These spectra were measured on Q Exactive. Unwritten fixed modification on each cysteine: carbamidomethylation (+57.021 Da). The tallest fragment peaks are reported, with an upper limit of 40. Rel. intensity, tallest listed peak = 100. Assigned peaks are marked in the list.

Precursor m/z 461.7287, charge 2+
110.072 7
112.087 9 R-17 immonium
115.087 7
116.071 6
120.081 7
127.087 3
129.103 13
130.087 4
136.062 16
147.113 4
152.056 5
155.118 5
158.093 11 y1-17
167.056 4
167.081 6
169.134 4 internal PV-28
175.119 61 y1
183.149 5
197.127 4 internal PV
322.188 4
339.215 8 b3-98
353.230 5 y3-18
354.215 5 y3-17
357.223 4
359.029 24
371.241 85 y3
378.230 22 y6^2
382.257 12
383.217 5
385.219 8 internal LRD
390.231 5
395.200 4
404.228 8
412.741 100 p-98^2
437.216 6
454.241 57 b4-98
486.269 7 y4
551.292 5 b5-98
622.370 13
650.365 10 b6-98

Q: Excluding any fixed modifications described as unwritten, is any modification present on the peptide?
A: Yes. Mods: phosphorylation on S1.

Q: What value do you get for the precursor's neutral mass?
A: It is 921.443 Da, since (m/z − 1.00728) × 2 gives that value.

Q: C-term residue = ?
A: Arginine (R).

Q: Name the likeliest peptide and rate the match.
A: S[+79.9663]LRDPVR
Posterior probability: 0.99